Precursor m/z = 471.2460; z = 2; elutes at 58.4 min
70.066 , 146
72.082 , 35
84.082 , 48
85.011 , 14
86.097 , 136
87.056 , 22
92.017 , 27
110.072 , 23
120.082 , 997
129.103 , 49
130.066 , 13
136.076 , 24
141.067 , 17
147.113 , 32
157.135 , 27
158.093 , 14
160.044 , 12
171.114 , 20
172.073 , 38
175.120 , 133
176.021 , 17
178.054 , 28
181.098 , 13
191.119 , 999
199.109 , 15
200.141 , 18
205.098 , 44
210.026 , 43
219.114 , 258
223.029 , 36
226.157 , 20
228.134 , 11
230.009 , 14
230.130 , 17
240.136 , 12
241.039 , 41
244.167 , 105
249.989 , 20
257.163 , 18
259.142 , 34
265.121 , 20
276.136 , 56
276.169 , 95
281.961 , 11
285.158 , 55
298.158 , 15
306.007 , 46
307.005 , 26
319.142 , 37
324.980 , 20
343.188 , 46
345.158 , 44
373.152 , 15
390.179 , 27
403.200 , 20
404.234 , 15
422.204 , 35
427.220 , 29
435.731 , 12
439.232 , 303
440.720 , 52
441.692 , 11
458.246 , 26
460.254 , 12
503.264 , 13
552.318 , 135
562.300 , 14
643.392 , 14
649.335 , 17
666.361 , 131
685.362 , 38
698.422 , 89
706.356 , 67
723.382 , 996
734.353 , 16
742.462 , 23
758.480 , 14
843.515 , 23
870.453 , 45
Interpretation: AFGNIYTR
How sure: secure, 99%
Mods: none; Chemical formula: C43H64N12O12; Monoisotopic mass: 940.4767 Da; Precursor error: +0.8 ppm; Precursor neutral mass: 940.477 Da
Ion assignments: 86.10 -> immonium L/I, 87.06 -> immonium N, 120.08 -> immonium F, 136.08 -> immonium Y, 158.09 -> y1-NH3, 172.07 -> int GN, 175.12 -> y1, 191.12 -> a2, 200.14 -> int NI-CO, 205.10 -> int FG, 219.11 -> b2, 228.13 -> int NI, 259.14 -> y2-NH3, 265.12 -> int YT, 276.14 -> b3, 276.17 -> y2, 285.16 -> int GNI, 319.14 -> int FGN, 373.15 -> b4-NH3, 390.18 -> b4, 422.20 -> y3-NH3, 427.22 -> y7-NH3++, 435.73 -> y7++, 439.23 -> y3, 503.26 -> b5, 552.32 -> y4, 649.34 -> y5-NH3, 666.36 -> y5, 706.36 -> y6-NH3, 723.38 -> y6, 870.45 -> y7

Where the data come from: The digest was prepared with trypsin. Recorded on Q Exactive.